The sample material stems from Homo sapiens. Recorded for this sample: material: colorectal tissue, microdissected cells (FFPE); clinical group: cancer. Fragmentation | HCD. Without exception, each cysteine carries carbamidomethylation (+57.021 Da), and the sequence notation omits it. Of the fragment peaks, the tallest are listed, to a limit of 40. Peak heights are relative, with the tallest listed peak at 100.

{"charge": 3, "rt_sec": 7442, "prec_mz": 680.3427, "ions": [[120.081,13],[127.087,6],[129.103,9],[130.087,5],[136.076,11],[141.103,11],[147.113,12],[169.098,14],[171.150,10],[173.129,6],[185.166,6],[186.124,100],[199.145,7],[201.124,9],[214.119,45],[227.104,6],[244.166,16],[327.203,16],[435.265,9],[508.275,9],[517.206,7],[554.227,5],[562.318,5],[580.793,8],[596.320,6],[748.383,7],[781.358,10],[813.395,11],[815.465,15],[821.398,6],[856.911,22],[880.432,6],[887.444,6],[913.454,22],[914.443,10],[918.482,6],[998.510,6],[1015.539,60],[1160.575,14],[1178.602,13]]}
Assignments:
147.113,y1
562.318,y4
748.383,y6
918.482,y8
1015.539,y9
508.275,y9++
1178.602,y10
813.395,y15++
856.911,y16++
913.454,y17++
214.119,b2
327.203,b3
129.103,y1-H2O
130.087,y1-NH3
998.510,y9-NH3
186.124,a2
173.129,int. LS-CO
201.124,int. LS
136.076,imm. Y
ID: NVLSGGTTMYPGIADRMQK (confidence 99%)
Modified residues: none
Molecular formula: C86H143N25O28S2
Theoretical neutral mass: 2037.9976 Da
Precursor mass error: +4.3 ppm
Cleavages seen: 9 of 18
Observed mass: 2038.006 Da
Order not shown by the fragments: N1-V2, G5-M9, G12-I13, A14-D15, R16-Q18